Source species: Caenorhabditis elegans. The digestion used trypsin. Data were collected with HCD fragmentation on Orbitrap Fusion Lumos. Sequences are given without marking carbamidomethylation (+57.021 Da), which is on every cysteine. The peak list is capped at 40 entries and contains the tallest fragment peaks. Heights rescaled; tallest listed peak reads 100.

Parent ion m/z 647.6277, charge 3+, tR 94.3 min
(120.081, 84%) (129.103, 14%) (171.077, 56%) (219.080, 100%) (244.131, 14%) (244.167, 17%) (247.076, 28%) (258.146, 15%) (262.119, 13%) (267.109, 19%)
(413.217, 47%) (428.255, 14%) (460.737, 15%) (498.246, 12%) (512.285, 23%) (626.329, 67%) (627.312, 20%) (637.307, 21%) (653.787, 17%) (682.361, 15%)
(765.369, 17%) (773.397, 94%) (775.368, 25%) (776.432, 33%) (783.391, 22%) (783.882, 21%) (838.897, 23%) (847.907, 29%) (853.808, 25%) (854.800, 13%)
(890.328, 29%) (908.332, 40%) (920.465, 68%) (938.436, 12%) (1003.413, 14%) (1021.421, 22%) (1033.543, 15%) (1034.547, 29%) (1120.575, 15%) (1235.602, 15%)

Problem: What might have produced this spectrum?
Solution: DMESDKDSLFFNVHEK 0.99

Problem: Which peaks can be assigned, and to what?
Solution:
- y3, 413.217
- y4, 512.285
- y5, 626.329
- y6, 773.397
- y7, 920.465
- y7++, 460.737
- y8, 1033.543
- y9, 1120.575
- y10, 1235.602
- y11++, 682.361
- y13++, 783.391
- y14++, 847.907
- b2, 247.076
- b8, 908.332
- b9, 1021.421
- y1-H2O, 129.103
- y2-H2O, 258.146
- y14-H2O++, 838.897
- b8-H2O, 890.328
- b9-H2O, 1003.413
- a2, 219.080
- DK internal, 244.131
- FN internal, 262.119
- HE internal, 267.109
- FNVH internal, 498.246
- imm F, 120.081

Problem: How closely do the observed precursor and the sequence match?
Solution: Against the calculated m/z of 647.6280, the error is -0.5 ppm.